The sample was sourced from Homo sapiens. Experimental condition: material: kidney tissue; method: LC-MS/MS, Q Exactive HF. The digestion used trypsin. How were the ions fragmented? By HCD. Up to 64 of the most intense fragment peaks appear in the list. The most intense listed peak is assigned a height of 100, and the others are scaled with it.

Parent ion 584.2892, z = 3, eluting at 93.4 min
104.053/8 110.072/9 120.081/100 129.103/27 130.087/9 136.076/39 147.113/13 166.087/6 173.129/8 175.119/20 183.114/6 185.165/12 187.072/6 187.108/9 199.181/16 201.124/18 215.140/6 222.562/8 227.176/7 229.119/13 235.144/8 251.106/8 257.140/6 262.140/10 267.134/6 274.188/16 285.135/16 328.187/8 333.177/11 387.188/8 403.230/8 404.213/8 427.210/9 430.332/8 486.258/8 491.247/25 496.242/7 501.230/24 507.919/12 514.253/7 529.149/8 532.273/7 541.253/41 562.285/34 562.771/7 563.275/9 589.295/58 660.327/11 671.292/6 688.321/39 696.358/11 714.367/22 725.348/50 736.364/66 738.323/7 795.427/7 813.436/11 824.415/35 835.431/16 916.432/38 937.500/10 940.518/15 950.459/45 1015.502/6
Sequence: HFAANFLDVFGEEVR (99%)
Modified residues: none; Molecular formula: C81H115N21O23; Mass error: -1.0 ppm; Share of listed intensity explained: 51%; Bond coverage: 12 of 14; Protein: SH2B adapter protein 2 (SH2B2, O14492); Species: Homo sapiens
Peak labels: 110.072 -> immonium H, 120.081 -> immonium F, 175.119 -> y1, 187.072 -> int. GE, 201.124 -> int. LD-CO, 229.119 -> int. LD, 257.140 -> a2, 274.188 -> y2, 285.135 -> b2, 328.187 -> int. LDV, 403.230 -> y3, 427.210 -> b4, 532.273 -> y4, 541.253 -> b5, 589.295 -> y5, 660.327 -> a6, 671.292 -> b6-NH3, 688.321 -> b6, 736.364 -> y6, 835.431 -> y7, 916.432 -> b8, 950.459 -> y8, 1015.502 -> b9